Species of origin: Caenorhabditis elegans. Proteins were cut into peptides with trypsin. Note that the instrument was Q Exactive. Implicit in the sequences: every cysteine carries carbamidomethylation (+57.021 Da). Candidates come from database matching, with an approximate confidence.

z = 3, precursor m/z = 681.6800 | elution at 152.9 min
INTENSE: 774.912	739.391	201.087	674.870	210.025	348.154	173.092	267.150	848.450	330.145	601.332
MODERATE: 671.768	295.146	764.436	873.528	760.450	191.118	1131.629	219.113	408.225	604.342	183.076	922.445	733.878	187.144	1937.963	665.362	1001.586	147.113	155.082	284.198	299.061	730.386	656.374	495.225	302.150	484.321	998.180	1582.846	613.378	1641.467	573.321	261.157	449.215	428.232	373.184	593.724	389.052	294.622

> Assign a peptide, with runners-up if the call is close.
EAFFAEFAEQIRPVFNK
Assignment confidence: 99%

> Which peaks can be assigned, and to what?
147.113 (y1) | 261.157 (y2) | 408.225 (y3) | 604.342 (y5) | 760.450 (y6) | 873.528 (y7) | 1001.586 (y8) | 601.332 (y10++) | 674.870 (y11++) | 739.391 (y12++) | 774.912 (y13++) | 848.450 (y14++) | 201.087 (b2) | 348.154 (b3) | 495.225 (b4) | 730.386 (y12-H2O++) | 183.076 (b2-H2O) | 330.145 (b3-H2O) | 173.092 (a2) | 191.118 (internal-AF-CO) | 219.113 (internal-AF) | 267.150 (internal-FF-CO) | 295.146 (internal-FF)

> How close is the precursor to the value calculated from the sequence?
The m/z should be 681.6827 in theory, so the error is -3.9 ppm.

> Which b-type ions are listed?
b2, b3 and b4.

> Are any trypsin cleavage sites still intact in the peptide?
None.

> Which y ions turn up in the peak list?
y1, y2, y3, y5, y6, y7, y8, y10, y11, y12, y13 and y14.